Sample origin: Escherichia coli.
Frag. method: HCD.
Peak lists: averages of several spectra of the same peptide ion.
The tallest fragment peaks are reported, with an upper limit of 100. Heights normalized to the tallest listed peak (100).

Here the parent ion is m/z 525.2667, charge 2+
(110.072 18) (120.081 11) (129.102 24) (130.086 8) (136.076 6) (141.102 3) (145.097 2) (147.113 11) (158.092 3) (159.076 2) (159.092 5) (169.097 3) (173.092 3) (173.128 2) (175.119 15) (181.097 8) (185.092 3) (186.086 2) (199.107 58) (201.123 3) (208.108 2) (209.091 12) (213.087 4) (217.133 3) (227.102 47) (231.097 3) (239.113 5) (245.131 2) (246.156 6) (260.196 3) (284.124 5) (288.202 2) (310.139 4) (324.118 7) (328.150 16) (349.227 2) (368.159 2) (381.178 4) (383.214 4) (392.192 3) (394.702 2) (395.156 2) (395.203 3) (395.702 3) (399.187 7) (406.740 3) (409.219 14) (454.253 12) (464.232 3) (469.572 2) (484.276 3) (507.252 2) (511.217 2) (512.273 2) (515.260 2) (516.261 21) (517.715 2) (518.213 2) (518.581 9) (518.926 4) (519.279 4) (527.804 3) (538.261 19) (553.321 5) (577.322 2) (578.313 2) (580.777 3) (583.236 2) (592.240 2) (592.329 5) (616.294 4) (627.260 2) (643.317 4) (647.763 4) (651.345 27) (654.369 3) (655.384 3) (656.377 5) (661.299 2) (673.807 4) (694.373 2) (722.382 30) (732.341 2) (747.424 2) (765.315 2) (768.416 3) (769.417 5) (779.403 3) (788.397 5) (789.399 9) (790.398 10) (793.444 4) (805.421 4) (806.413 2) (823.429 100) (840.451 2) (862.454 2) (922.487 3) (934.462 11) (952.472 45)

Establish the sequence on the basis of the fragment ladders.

A precursor at m/z 525.2667 with charge 2+ means a neutral mass of 1048.519 Da.

y series, C-terminal residue first, counted from water plus a proton (19.018):
y1 175.119: +156.101 = R
y2 246.156: +71.037 = A
y3 409.219: +163.063 = Y
y4 538.261: +129.042 = E
y5 651.345: +113.084 = L/I
y6 722.382: +71.037 = A
y7 823.429: +101.047 = T
y8 952.472: +129.043 = E
Remaining mass between the last y ion and MH+: 97.05 = P

The b ladder begins at 1.007 (a proton) and is read from the N-terminus:
b2 227.102: +226.095 = a mass that would fit E + P
b3 328.150: +101.048 = T
b4 399.187: +71.037 = A
b5 512.273: +113.086 = L/I

The peptide comes out as PETALEYAR, calculated mass 1048.519 Da. The masses do not tell L from I, so that choice is not read from the ladders.

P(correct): 0.99
Matched peaks: 175.119 is y1+, 246.156 is y2+, 409.219 is y3+, 538.261 is y4+, 651.345 is y5+, 722.382 is y6+, 823.429 is y7+, 952.472 is y8+, 227.102 is b2+, 328.150 is b3+, 399.187 is b4+, 512.273 is b5+, 158.092 is y1-NH3+, 392.192 is y3-NH3+, 805.421 is y7-H2O+, 934.462 is y8-H2O+, 209.091 is b2-H2O+, 310.139 is b3-H2O+, 381.178 is b4-H2O+, 199.107 is a2+, 484.276 is a5+, 516.261 is p-H2O++, 145.097 is int TA-CO, 173.092 is int TA, 213.087 is int ET-H2O, 231.097 is int ET, 136.076 is immonium Y, 806.413 is y7-H2O+ iso1